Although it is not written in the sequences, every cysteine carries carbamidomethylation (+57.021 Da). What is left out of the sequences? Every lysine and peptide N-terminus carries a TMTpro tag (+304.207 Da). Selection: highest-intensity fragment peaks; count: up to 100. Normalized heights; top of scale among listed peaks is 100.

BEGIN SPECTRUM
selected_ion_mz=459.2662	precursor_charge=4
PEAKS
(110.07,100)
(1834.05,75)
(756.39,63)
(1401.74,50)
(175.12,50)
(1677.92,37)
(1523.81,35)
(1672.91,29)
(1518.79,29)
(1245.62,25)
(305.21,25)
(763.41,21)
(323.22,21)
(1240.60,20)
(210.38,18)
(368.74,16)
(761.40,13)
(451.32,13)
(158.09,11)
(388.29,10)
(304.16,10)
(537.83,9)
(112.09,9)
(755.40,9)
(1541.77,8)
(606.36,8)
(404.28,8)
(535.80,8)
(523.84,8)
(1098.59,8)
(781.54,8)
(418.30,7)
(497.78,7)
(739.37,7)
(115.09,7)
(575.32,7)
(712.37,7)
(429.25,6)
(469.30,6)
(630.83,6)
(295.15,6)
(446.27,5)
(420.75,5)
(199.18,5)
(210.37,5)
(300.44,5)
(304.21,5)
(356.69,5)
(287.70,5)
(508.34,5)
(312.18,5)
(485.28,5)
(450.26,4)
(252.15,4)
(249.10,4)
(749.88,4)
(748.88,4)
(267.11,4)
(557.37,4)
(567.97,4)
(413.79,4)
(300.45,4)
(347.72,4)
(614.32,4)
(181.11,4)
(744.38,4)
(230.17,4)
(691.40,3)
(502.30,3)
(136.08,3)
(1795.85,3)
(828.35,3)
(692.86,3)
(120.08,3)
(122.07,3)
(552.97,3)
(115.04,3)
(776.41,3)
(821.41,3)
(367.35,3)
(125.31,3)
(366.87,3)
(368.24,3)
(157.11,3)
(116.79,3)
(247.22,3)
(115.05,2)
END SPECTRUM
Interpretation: LRHEEEERK (99%)
PTMs: only the fixed ones
Elemental formula: C66[13C]14H134N20[15N]4O24
Theoretical neutral mass: 1833.0354 Da
Bond coverage: 7 of 8
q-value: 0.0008
Taxon: Homo sapiens
Peaks accounted for:
- H immonium, 110.07
- prec, 1834.05
- whole tag, 305.21
- y3^2, 368.74
- y1, 451.32
- R-NH3 immonium, 112.09
- b6, 1098.59
- b1, 418.30
- y5^2, 497.78
- y7^2, 630.83
- b4^2, 420.75
- y2^2, 304.21
- b2^2, 287.70
- b5^2, 485.28
- b2-NH3, 557.37
- b3-NH3^2, 347.72
- b7^2, 614.32
- b6^3, 366.87

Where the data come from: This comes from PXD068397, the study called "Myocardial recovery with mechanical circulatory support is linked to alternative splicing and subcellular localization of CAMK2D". Source organism: Homo sapiens. The proteins underwent trypsin digestion. Spectra were acquired on Q Exactive HF-X. Note that fragments of known charge are reported as if singly charged.